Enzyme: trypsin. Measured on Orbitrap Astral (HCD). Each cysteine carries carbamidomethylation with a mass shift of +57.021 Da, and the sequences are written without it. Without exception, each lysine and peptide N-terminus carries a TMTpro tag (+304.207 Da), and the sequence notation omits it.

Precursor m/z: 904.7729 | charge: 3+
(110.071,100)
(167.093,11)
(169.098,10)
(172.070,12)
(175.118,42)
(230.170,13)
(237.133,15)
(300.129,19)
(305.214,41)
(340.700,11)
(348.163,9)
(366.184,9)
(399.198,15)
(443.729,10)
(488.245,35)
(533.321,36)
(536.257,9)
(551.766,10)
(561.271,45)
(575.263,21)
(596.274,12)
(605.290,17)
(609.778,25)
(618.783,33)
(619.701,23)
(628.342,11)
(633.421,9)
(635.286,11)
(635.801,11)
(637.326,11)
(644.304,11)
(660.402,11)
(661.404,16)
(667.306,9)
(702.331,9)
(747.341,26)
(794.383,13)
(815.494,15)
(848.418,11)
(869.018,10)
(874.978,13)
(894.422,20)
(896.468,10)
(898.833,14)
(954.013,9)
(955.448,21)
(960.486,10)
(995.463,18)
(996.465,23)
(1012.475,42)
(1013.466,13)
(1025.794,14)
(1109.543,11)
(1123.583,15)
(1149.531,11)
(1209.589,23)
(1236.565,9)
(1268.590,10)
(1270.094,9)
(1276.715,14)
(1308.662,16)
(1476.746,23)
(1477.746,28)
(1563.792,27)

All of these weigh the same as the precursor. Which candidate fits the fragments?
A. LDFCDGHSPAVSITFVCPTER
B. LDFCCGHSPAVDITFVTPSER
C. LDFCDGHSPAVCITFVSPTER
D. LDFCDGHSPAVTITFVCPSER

D, i.e. LDFCDGHSPAVTITFVCPSER.

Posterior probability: 99%
Identified fragments:
110.071  H immonium
169.098  internal-PA
175.118  y1
305.214  cleaved tag
488.245  y4
533.321  b2
575.263  b7++
605.290  y10++
609.778  b8-H2O++
618.783  b8++
667.306  b9++
747.341  y6
894.422  y7
955.448  b5
995.463  y8
1012.475  b6
1149.531  b7
1209.589  y10
1236.565  b8
1308.662  y11
1476.746  y13
1477.746  y13 isotope
1563.792  y14